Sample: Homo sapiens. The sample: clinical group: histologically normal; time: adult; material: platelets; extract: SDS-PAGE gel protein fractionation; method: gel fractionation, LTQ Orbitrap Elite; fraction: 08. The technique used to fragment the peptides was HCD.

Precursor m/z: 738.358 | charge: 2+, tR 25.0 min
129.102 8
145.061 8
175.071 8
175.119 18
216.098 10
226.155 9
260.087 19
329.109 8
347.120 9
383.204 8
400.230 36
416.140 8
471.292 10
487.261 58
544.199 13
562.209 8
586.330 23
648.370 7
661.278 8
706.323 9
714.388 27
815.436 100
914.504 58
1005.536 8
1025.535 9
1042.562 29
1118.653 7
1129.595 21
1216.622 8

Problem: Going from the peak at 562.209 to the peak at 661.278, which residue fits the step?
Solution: Difference 99.069, in line with valine (V) (residue mass 99.068).

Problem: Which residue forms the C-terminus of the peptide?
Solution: Arginine [R].

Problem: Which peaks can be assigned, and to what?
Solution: 175.12 = y1 +R; 400.23 = y3 +PQ; 487.26 = y4 +S; 586.33 = y5 +V; 714.39 = y6 +Q; 815.44 = y7 +T; 914.50 = y8 +V; 1042.56 = y9 +Q; 1129.60 = y10 +S; 1216.62 = y11 +S; 145.06 = b2 +SG; 260.09 = b3 +D; 347.12 = b4 +S; 562.21 = b6 +SQ; 661.28 = b7 +V; 383.20 = y3-NH3; 1025.54 = y9-NH3; 329.11 = b4-H2O; 416.14 = b5-H2O; 544.20 = b6-H2O; 175.07 = int. SS; 216.10 = int. SQ

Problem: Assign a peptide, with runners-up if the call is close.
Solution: SGDSSQVTQVSPQR
Estimated confidence: firm
Lower-ranked matches: none in contention

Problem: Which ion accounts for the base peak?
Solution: m/z 815.436: y7, the last 7 residues (TQVSPQR), charge 1+.